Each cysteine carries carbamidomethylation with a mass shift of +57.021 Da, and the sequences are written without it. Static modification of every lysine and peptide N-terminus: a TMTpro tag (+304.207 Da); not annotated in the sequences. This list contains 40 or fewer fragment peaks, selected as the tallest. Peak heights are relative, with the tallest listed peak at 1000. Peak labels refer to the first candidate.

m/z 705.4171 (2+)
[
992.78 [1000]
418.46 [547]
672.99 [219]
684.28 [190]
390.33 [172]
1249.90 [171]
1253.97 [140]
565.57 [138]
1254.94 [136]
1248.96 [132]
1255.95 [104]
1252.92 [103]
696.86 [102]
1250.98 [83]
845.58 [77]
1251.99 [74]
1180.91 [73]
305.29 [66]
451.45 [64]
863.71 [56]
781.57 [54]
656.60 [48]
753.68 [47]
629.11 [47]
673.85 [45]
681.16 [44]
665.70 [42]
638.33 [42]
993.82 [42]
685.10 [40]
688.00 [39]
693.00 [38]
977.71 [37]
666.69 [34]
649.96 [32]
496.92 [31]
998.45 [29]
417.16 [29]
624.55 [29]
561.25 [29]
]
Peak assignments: y(1)+ (451.45); y(3)+ (565.57); y(5)+ (781.57); y(7)+ (992.78); y(7)++ (496.92); b(1)+ (418.46); b(5)+ (845.58); a(1)+ (390.33); p-H2O++ (696.86); y(7)+ isotope (993.82)
Interpretation: LPNSEGGK - 0.85
PTMs: only the fixed ones
Monoisotopic mass: 1408.8171 Da
Protein's organism: Homo sapiens
Order not shown by the fragments: P2-N3, S4-E5

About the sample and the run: In terms of species, the sample is from Homo sapiens. Sample details: strain: Ramos; material: cells. Protease for the digest: trypsin. Which fragmentation method? CID. Expect fragment mass errors of up to 0.5 m/z.